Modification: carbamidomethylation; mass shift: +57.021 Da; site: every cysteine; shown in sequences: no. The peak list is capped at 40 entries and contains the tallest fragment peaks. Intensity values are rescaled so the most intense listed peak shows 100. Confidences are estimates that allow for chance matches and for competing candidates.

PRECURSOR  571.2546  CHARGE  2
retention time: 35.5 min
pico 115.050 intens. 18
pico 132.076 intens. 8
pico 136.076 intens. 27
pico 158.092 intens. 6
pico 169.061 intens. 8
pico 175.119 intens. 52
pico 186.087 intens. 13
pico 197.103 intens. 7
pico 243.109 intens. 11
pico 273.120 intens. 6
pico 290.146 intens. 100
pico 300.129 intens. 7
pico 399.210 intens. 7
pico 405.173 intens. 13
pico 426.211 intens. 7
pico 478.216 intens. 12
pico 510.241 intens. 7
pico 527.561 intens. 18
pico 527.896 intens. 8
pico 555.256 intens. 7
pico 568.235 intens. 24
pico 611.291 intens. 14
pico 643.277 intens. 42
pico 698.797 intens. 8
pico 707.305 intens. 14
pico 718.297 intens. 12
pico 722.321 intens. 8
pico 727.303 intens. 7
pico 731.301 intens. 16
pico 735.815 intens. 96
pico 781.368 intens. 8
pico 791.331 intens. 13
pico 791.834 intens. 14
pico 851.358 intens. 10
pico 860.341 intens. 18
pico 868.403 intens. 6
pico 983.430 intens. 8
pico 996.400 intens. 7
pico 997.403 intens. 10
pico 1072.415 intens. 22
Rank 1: TGDSGFVSEDK
Match confidence: probable
Formula: C47H72N12O21
Error: +1.0 ppm
Intensity explained: 5%
Backbone bonds with an ion: 4 of 10
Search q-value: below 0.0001
Taxon: Mycobacterium tuberculosis
Marked peaks: [(478.22, "y4"), (983.43, "y9"), (781.37, "y7"), (868.40, "y8")]
Probable second peptide in the scan: GGQGQGRPDEYYDDR (3+, m/z 571.58): b2 115.05, y1 175.12, b3 243.11, y2 290.15, b4 300.13, y3 405.17, y4 568.24, y5 731.30, y6 860.34, y8 1072.42

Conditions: The specimen is from Mycobacterium tuberculosis H37Rv. Digestion was done with trypsin. Recorded on Orbitrap Eclipse.